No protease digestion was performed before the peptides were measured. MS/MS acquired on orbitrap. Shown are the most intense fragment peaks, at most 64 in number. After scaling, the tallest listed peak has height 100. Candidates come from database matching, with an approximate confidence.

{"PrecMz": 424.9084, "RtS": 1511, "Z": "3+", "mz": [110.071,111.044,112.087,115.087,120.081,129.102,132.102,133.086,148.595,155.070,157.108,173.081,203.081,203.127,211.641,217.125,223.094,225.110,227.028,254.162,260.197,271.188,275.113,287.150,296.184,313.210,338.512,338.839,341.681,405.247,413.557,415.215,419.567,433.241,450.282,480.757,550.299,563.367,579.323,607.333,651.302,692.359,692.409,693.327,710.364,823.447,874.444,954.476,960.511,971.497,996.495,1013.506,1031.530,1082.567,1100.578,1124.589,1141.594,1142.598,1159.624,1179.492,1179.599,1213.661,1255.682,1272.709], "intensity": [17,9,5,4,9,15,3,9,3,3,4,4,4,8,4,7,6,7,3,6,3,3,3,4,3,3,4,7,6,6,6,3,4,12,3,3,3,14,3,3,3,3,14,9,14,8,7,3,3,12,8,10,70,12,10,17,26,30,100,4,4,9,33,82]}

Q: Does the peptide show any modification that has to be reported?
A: Nope.

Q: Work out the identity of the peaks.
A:
132.10	y1
260.20	y2
563.37	y4
692.41	y5
823.45	y6
960.51	y7
480.76	y7²⁺
313.21	b2
157.11	b2²⁺
550.30	y8-NH3²⁺
296.18	b2-NH3
148.60	b2-NH3²⁺
433.24	b3-NH3
217.13	b3-NH3²⁺
693.33	b5-NH3
996.50	b7-NH3
1124.59	b8-NH3
1272.71	parent
110.07	imm H
112.09	imm R-NH3
120.08	imm F

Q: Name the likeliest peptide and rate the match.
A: RRHMEFRKL
Reliability: near certain, 99%
Alternative assignments: none

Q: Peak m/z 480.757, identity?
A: It is y7²⁺ at m/z 480.757: the last 7 residues (HMEFRKL), charge 2+.

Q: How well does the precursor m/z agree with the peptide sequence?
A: Referenced to the computed m/z of 424.9084, the error is 0.0 ppm.

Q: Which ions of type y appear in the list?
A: y1, y2, y4, y5, y6 and y7.